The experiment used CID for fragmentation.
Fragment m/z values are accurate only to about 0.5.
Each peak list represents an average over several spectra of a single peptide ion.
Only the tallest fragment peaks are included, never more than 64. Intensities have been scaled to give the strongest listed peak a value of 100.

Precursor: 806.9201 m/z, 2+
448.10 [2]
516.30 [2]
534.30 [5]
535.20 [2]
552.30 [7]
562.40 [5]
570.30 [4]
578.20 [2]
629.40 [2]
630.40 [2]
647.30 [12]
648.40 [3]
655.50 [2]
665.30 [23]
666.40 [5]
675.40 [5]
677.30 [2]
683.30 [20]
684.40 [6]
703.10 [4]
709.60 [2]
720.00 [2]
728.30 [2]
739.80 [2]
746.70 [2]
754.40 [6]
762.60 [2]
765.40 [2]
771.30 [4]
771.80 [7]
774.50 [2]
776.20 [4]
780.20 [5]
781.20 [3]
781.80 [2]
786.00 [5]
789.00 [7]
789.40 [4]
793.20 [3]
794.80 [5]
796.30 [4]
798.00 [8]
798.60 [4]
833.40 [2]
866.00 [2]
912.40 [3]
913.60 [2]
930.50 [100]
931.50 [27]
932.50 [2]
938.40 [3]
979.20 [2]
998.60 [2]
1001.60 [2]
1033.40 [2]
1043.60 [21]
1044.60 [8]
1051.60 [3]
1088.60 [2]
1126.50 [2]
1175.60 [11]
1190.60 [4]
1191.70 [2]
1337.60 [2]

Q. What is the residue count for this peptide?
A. Residues: 15.

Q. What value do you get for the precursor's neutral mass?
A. It comes to 1611.826 Da, via (m/z − 1.00728) × 2.

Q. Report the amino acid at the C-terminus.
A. Arginine, written R.

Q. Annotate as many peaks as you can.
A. b5-H2O 552.30, y5 562.40, b5 570.30, b6-H2O 665.30, b6-H2O isotope 666.40, y6 675.40, b6 683.30, b6 isotope 684.40, p-H2O++ 798.00, y9-H2O 912.40, y9 930.50, y9 isotope 931.50, b9 938.40, y10 1043.60, y10 isotope 1044.60, b10 1051.60, y11 1190.60, y11 isotope 1191.70, b13 1337.60

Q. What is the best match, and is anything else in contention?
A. {"SSFTFLPSAINTATR": "confident"}

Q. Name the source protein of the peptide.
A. Uncharacterized protein C13E7.08c (SPBC13E7.08c, Q9P6R2), residues 202 to 216.